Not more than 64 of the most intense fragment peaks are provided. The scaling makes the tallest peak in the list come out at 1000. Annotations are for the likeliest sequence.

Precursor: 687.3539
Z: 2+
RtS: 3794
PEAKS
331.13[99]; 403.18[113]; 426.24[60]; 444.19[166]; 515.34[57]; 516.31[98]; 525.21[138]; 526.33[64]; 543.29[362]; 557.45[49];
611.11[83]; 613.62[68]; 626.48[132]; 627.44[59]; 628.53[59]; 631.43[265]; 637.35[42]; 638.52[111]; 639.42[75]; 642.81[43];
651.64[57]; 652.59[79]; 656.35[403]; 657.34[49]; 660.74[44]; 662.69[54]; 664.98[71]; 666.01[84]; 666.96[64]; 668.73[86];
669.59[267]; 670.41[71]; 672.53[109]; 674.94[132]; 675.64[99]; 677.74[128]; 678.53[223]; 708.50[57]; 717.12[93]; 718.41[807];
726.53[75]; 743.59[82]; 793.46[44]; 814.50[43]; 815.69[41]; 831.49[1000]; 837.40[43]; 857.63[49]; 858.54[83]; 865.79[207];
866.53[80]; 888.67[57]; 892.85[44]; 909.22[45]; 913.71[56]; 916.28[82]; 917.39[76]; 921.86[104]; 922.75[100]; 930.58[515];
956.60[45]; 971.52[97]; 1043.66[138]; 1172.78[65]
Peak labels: y3 +NNR = 403.18, y4 +I = 516.31, y5 +D = 631.43, y6 +S = 718.41, y7 +I = 831.49, y8 +V = 930.58, y9 +L = 1043.66, y10 +E = 1172.78, b3 +NSE = 331.13, b4 +L = 444.19, b5 +V = 543.29, b6 +I = 656.35, b8 +SD = 858.54, b9 +I = 971.52, y7-17 = 814.50, b4-18 = 426.24, b5-18 = 525.21, b7-17 = 726.53, a5 = 515.34, p-18(2+) = 678.53, b6 13C = 657.34
Suggested sequence: NSELVISDINNR (99%)
Formula: C56H96N18O22
Theoretical neutral mass: 1372.6947 Da
Precursor mass error: -1.0 ppm
Bonds covered: 8 of 11
Protein's organism: Staphylococcus aureus
Observed mass: 1372.693 Da
Stretches of unproven order: N1-S2, N10-R12

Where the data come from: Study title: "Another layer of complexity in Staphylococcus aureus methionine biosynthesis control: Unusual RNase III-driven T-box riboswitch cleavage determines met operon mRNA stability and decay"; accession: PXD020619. Organism(s): Staphylococcus aureus subsp. aureus str. Newman. The sample: strain: Newman; material: cells; medium: chemically defined medium without methionine; treatment: methionine addition after methionine deprivation; dose: 10 mM methionine; time: 240 min after methionine addition; method: Orbitrap Elite, label-free. The protease here was trypsin. The experiment used CID for fragmentation. Fragments were measured at unit resolution, so match them within 0.5 m/z.